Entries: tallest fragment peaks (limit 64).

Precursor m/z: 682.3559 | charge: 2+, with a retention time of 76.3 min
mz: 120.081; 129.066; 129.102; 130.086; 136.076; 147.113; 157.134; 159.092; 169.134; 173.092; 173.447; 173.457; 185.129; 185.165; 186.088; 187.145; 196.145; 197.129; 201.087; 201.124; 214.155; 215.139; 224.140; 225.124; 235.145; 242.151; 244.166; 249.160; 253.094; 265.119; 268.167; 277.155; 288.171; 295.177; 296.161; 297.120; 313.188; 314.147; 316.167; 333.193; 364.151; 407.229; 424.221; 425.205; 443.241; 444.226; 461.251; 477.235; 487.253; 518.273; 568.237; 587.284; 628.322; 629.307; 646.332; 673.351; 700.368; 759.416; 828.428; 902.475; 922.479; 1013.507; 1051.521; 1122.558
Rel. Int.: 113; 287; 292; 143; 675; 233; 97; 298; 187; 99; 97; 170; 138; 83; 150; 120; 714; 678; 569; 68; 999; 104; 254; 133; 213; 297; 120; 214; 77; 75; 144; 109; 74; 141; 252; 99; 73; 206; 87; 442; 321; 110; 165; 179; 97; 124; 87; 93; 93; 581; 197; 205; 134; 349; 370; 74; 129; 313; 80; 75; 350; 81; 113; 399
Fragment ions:
mz,ion
147.11,y1 +K
333.19,y2 +W
461.25,y3 +Q
518.27,y4 +G
646.33,y5 +Q
759.42,y6 +I
922.48,y7 +Y
1051.52,y8 +E
1122.56,y9 +A
242.15,b2 +QI
313.19,b3 +A
129.10,y1-H2O
130.09,y1-NH3
316.17,y2-NH3
443.24,y3-H2O
444.23,y3-NH3
629.31,y5-NH3
224.14,b2-H2O
225.12,b2-NH3
295.18,b3-H2O
296.16,b3-NH3
424.22,b4-H2O
425.21,b4-NH3
587.28,b5-H2O
700.37,b6-H2O
828.43,b7-H2O
1013.51,b9-H2O
214.16,a2
673.35,precursor-H2O^2+
157.13,internal-IA-CO
173.09,internal-AE-CO
185.13,internal-IA
186.09,internal-QG
201.09,internal-AE
249.16,internal-YI-CO
277.16,internal-YI
314.15,internal-QGQ
364.15,internal-AEY
477.24,internal-IAEY
136.08,immonium Y
159.09,immonium W
Leading candidate: QIAEYIQGQWK
Chance of being right: 99%
Competing matches: none
PTMs: none
Precursor error: +3.0 ppm
Bonds covered: 9 of 10
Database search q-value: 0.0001
From protein: Nickel ABC transporter, periplasmic nickel-binding protein (nikA, D5RAX1)
Position in protein: 386-396

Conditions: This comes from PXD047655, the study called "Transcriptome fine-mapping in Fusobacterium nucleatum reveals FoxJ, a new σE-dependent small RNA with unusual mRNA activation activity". Organism(s): Fusobacterium nucleatum subsp. nucleatum ATCC 23726. Sample details: strain: ATCC 23726; material: cells; genome: NZ_CP028109.1. For digestion, trypsin was used. Instrument = Orbitrap Fusion; fragmentation = HCD.